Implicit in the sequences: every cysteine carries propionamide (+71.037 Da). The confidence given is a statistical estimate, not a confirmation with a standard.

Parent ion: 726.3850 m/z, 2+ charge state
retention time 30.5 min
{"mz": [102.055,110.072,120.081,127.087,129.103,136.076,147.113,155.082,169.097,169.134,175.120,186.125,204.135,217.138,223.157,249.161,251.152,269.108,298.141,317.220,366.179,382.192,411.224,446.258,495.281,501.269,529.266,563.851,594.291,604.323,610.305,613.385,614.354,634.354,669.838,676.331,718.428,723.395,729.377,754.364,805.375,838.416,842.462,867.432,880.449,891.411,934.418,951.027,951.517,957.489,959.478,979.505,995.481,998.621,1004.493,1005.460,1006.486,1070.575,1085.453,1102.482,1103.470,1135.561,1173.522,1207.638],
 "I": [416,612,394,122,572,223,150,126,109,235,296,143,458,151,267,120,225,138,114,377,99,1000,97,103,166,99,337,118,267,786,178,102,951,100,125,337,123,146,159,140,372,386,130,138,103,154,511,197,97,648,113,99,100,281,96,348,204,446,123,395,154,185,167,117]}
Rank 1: IMHIDIDPAEIGK (99%)
Error: +4.4 ppm | Matched intensity: 58% | Bond coverage: 11 of 12 | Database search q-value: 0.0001 | Measured neutral mass: 1450.755 Da | Residues whose order the peaks leave open: P8-A9
Interpreted peaks: 147.113 = y1+, 204.135 = y2+, 317.220 = y3+, 446.258 = y4+, 614.354 = y6+, 729.377 = y7+, 842.462 = y8+, 957.489 = y9+, 1070.575 = y10+, 1207.638 = y11+, 604.323 = y11++, 669.838 = y12++, 382.192 = b3+, 495.281 = b4+, 610.305 = b5+, 723.395 = b6+, 838.416 = b7+, 1135.561 = b10+, 129.103 = y1-H2O+, 186.125 = y2-H2O+, 217.138 = a2+, 169.097 = int(PA), 223.157 = int(HI-CO), 251.152 = int(HI), 269.108 = int(MH), 298.141 = int(PAE), 366.179 = int(HID), 411.224 = int(PAEI), 102.055 = imm E, 110.072 = imm H

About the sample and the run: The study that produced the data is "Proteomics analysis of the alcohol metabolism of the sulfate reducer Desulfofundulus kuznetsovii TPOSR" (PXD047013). Species of origin: Desulfofundulus sp. TPOSR. Recorded for this sample: strain: TPOSR (DSM 110707); genome: GCF_011393055.1; material: cells; treatment: lactate (20 mM) as electron donor; time: mid-exponential phase. enzyme=trypsin. The instrument in this experiment was Orbitrap Exploris 480; ions were fragmented by HCD.